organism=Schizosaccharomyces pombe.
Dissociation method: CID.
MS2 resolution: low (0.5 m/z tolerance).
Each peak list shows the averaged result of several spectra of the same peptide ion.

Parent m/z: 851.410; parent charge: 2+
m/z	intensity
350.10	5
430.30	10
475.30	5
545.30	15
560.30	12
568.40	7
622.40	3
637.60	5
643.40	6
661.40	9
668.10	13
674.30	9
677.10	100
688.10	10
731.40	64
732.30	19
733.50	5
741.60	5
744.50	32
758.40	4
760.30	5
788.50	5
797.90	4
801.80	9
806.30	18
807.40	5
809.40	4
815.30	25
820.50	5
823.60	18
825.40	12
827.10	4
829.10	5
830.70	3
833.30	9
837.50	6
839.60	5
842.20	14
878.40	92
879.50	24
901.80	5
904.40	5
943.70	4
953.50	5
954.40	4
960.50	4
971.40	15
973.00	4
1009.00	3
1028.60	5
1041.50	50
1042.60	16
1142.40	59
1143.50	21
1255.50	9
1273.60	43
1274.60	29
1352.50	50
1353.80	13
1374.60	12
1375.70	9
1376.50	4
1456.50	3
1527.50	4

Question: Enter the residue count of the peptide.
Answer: Peptide length = 15 residues.

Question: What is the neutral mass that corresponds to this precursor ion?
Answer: Multiplying (m/z − 1.00728) by 2 gives a neutral mass of 1700.805 Da.

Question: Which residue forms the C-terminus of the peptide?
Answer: R, arginine.

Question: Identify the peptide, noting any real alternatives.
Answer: YGEPITYFGEDALAR
ID confidence: confident

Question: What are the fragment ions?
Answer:
430.30 y(4)
545.30 y(5)
674.30 y(6)
731.40 y(7)
878.40 y(8)
1041.50 y(9)
1142.40 y(10)
1352.50 y(12)
677.10 y(12)^2
350.10 b(3)
560.30 b(5)
661.40 b(6)
971.40 b(8)
1028.60 b(9)
1456.50 b(13)
643.40 b(6)-18
806.30 b(7)-18
953.50 b(8)-18
1255.50 y(11) or b(11)-17
842.20 precursor-18^2
732.30 y(7) 13C
807.40 b(7)-18 13C
879.50 y(8) 13C
954.40 b(8)-18 13C
1042.60 y(9) 13C
1143.50 y(10) 13C

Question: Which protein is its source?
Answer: Uncharacterized WD repeat-containing protein C227.12 (SPAC227.12, Q9UTC7), residues 60 to 74.

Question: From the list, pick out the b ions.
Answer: b3, b5, b6, b8, b9 and b13.

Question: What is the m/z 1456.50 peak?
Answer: The annotation at m/z 1456.50 is b(13), which stands for the first 13 residues (YGEPITYFGEDAL), charge 1+.

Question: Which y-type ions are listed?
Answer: y4, y5, y6, y7, y8, y9, y10 and y12.